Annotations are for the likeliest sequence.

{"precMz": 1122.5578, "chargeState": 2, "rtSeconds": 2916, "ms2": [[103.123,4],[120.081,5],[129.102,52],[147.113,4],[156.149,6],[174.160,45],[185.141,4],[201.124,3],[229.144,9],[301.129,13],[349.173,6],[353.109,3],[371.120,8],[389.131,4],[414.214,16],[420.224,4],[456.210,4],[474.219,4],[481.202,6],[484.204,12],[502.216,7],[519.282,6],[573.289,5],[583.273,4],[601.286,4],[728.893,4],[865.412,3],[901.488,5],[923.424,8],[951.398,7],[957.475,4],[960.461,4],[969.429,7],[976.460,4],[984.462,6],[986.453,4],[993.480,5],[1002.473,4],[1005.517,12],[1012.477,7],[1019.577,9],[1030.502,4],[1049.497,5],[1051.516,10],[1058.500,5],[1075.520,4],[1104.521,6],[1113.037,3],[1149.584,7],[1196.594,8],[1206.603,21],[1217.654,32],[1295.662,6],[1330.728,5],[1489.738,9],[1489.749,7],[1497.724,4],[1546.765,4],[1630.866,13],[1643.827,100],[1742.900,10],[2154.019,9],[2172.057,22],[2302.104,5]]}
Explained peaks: y17 at 1643.83 | y1-18 at 129.10 | y12 at 1206.60 | b5-18 at 484.20 | y9 at 1005.52 | y18 at 1742.90 | b4-18 at 371.12 | y15 at 1489.75 | y11 at 1149.58 | b5 at 502.22 | y3 at 349.17 | y5 at 519.28 | a6 at 573.29 | imm. F at 120.08 | a5 at 474.22 | y1 at 147.11 | y16 at 1546.77 | b6 at 601.29 | y10-17 at 1075.52 | b4 at 389.13 | b6-18 at 583.27
Top candidate: EDGSIVPGPSVGGSPEFIAVSDK, almost certain
PTMs: none
Formula: C98H154N24O36
Calculated monoisotopic mass: 2243.0958 Da
Matched intensity: 45%
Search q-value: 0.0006
Order not fixed by the main ion series: E1-S4, P9-V11, G13-S14, P15-I18, A19-V20, S21-D22

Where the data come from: Proteolytic enzyme: trypsin.